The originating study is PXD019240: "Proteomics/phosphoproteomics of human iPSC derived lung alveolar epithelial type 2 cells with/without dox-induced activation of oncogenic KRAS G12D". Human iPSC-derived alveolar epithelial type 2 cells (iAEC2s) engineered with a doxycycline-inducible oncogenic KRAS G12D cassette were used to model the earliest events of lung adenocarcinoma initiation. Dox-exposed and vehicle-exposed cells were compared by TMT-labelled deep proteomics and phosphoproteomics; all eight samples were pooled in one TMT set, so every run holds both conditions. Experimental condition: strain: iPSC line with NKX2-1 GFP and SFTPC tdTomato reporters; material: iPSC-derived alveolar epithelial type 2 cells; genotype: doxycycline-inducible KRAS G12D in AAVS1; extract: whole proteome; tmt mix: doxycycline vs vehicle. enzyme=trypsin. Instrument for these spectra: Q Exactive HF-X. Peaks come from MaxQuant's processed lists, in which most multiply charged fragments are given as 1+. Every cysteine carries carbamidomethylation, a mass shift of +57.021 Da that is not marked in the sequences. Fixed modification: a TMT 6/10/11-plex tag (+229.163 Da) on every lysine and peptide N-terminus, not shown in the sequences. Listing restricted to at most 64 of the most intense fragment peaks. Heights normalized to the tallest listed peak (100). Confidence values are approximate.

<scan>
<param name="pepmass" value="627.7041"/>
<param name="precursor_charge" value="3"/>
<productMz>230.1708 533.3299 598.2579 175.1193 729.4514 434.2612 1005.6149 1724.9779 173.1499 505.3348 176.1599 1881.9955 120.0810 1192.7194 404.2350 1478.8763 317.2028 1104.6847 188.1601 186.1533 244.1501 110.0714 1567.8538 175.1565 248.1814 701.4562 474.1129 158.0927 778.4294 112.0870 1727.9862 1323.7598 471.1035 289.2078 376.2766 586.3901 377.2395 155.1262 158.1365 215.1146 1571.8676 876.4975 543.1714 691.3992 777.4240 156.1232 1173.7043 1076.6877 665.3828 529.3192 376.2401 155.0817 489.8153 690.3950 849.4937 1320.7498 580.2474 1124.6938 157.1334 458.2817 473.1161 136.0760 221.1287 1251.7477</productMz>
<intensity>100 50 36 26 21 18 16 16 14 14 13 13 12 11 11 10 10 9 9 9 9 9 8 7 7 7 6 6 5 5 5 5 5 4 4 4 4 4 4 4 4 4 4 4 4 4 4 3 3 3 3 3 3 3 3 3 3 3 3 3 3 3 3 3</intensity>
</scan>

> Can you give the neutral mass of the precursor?
Take the m/z, subtract 1.00728, multiply what remains by 3, and you get 1880.090 Da.

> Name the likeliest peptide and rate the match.
- SSPFKVSPLTFGR: firm

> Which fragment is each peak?
112.0870 imm(R-NH3), 120.0810 imm(F), 158.0927 y1-NH3, 175.1193 y1, 215.1146 y2-NH3, 230.1708 intact tag, 289.2078 a1, 317.2028 b1, 376.2401 a2, 404.2350 b2, 690.3950 y6, 777.4240 y7, 876.4975 y8, 1005.6149 b5, 1076.6877 a6, 1104.6847 b6, 1173.7043 b7-H2O

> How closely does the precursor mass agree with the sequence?
By calculation the m/z is 627.7048, which means an error of -1.1 ppm.

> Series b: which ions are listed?
b1, b2, b5 and b6.

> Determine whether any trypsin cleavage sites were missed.
The missed-cleavage count is 1, with no cut after K5.

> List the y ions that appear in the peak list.
y1, y6, y7 and y8.